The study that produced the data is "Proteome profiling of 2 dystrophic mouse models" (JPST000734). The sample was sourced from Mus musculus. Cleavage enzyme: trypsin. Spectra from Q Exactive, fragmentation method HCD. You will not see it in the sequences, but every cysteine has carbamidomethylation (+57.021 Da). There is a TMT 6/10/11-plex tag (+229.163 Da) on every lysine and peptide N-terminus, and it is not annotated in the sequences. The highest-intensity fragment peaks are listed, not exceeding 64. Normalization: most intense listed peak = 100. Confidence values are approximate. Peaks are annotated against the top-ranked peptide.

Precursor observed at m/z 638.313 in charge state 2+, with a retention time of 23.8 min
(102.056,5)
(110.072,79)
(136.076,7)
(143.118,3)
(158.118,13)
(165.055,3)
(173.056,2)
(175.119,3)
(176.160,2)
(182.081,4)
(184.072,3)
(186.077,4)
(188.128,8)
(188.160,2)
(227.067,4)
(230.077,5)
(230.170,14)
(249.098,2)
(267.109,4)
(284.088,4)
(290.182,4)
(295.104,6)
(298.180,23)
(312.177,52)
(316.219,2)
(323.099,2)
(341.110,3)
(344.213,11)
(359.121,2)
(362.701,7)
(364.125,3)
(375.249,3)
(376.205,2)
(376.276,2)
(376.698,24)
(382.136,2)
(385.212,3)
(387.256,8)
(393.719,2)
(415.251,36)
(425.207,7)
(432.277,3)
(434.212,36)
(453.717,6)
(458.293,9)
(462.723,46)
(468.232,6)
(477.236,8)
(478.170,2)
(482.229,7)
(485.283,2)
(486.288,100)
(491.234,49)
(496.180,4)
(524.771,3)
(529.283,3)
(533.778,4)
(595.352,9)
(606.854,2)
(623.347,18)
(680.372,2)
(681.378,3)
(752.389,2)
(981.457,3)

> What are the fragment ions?
102.056: imm. E
110.072: imm. H
136.076: imm. Y
173.056: internal DG
182.081: y_1
230.077: internal DGG
230.170: tag ion
249.098: internal HE-H2O
267.109: internal HE
316.219: a_1
344.213: b_1
359.121: internal EDGG
364.125: internal HED-H2O
376.698: b_5^2
382.136: internal HED
387.256: a_2
415.251: b_2
425.207: b_6-H2O^2
434.212: b_6^2
453.717: b_7-H2O^2
458.293: a_3
462.723: b_7^2
482.229: b_8-H2O^2
486.288: b_3
491.234: b_8^2
595.352: a_4
623.347: b_4
752.389: b_5
981.457: b_8

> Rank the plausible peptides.
NAAHEDGGIY [99%]

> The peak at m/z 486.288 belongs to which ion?
The signal at m/z 486.288 corresponds to b_3, namely the first 3 residues (NAA), charge 1+.

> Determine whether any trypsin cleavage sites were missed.
No missed cleavages.